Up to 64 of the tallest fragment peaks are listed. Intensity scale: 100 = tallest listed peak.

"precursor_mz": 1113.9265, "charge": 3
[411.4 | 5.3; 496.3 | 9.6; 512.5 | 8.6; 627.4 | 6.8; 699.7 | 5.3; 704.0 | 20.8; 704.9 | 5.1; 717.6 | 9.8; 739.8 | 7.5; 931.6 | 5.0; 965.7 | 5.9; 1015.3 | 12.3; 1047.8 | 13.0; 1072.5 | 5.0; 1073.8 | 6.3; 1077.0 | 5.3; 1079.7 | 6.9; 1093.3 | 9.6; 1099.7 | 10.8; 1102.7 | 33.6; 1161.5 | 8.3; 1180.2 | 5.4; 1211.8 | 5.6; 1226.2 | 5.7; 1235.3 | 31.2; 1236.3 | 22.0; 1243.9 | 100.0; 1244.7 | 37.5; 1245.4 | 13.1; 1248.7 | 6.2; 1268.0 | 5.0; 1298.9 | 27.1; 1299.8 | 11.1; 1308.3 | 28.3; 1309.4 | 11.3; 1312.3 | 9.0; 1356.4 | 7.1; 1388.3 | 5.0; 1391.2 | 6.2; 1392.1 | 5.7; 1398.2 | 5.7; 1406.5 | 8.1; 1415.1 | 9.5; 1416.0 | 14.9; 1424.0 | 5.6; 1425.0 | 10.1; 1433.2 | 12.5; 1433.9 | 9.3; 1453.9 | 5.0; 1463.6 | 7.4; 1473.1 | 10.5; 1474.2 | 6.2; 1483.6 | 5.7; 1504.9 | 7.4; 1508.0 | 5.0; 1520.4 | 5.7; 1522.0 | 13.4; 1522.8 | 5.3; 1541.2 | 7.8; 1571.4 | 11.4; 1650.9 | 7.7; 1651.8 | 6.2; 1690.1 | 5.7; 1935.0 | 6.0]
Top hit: VVVVDTLKPQPTISLVEDTGSNNTDKITNNK (prob. 99%)
Chemical formula: C143H243N39O52; Monoisotopic mass: 3338.7569 Da; Share of listed intensity explained: 47%; Backbone bonds with an ion: 15 of 30; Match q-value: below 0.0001; Precursor neutral mass: 3338.758 Da
Marked peaks: y6 717.6, y9 1047.8, y10 1161.5, y11 1248.7, y13++ 704.0, y15 1650.9, y23++ 1243.9, y26++ 1415.1, y28+++ 1015.3, y29++ 1571.4, b5 512.5, b10 1079.7, b13 1391.2, b14++ 739.8, b16 1690.1, b25++ 1312.3, b27++ 1433.2, b28++ 1483.6, y6-H2O 699.7, y14-NH3 1504.9, y20-H2O++ 1073.8, y24-H2O++ 1298.9, y27-H2O++ 1463.6, b27-H2O++ 1424.0, y14 or y28++ 1522.0, b13 isotope 1392.1, y15 isotope 1651.8

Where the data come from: Species listed for the study: Bathymodiolus thermophilus and Bathymodiolus azoricus. Sample conditions: material: gill tissue. Enzyme: trypsin. The fragment scans are low resolution (about ±0.5 m/z).